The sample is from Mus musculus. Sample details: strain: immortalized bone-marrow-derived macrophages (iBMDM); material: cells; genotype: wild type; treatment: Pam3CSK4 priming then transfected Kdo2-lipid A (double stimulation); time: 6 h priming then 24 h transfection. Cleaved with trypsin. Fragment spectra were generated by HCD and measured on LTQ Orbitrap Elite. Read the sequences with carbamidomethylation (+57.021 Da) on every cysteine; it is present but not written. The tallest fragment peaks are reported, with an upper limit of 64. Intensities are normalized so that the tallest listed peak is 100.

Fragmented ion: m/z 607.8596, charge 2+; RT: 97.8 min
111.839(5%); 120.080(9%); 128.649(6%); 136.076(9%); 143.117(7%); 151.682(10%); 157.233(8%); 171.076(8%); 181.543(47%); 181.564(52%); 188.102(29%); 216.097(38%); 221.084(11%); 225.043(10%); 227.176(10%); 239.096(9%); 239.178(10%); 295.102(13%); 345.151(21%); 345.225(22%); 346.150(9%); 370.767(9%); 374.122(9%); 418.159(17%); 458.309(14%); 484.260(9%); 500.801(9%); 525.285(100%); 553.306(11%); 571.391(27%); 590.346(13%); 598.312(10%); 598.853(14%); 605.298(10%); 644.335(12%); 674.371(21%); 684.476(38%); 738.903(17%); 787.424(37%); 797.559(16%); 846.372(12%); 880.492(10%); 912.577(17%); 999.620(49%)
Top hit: NTSDIILIGLR
Conf.: 99%
Other candidates: none
Formula: C53H95N15O17 | Precursor error: +1.3 ppm | Explained intensity: 32% | Bonds covered: 6 of 10 | Measured neutral mass: 1213.705 Da | Peptide ends: one end was not made by the enzyme
Labelled peaks: 345.225 = y(3) | 458.309 = y(4) | 571.391 = y(5) | 684.476 = y(6) | 797.559 = y(7) | 999.620 = y(9) | 216.097 = b(2) | 418.159 = b(4) | 188.102 = a(2) | 598.853 = precursor-H2O 2+